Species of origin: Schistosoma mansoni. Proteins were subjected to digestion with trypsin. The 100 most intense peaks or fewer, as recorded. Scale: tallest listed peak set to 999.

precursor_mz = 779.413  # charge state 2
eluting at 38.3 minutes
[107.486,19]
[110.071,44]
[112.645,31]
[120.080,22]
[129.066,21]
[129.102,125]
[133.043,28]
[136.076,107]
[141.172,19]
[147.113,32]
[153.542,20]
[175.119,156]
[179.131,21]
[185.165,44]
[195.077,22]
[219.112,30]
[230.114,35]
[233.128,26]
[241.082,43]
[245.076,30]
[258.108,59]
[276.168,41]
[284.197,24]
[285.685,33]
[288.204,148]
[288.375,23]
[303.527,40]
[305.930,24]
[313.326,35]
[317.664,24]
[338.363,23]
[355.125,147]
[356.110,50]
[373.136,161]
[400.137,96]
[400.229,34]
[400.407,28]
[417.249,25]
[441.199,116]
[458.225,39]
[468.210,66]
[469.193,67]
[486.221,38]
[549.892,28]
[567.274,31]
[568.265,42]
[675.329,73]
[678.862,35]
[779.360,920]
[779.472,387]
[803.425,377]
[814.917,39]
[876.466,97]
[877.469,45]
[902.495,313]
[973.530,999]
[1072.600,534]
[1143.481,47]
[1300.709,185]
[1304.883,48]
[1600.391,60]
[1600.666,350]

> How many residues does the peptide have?
It has 13 residues.

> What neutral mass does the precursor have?
Subtract 1.00728 from the m/z and multiply the result by 2: 1556.811 Da.

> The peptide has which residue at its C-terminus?
Arginine (R)

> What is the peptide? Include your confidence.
{"QEDLVAVKEEELR": 0.99}

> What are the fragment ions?
y1 +R at 175.12, y2 +L at 288.20, y3 +E at 417.25, y5 +EE at 675.33, y6 +K at 803.43, y7 +V at 902.50, y8 +A at 973.53, y9 +V at 1072.60, y11 +DL at 1300.71, b2 +QE at 258.11, b3 +D at 373.14, b4 +L at 486.22, b2-NH3 at 241.08, b3-H2O at 355.13, b3-NH3 at 356.11, b4-H2O at 468.21, b4-NH3 at 469.19, b5-H2O at 567.27, b5-NH3 at 568.27, a2 at 230.11, a4 at 458.23, internal ED at 245.08, internal LVA at 284.20

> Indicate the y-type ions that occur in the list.
y1, y2, y3, y5, y6, y7, y8, y9 and y11.

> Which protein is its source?
Paramyosin (A0A3Q0KFC9), residues 855 to 867; number of other genes with the same peptide: 1.

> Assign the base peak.
It is y8 at m/z 973.530: the last 8 residues (AVKEEELR), charge 1+.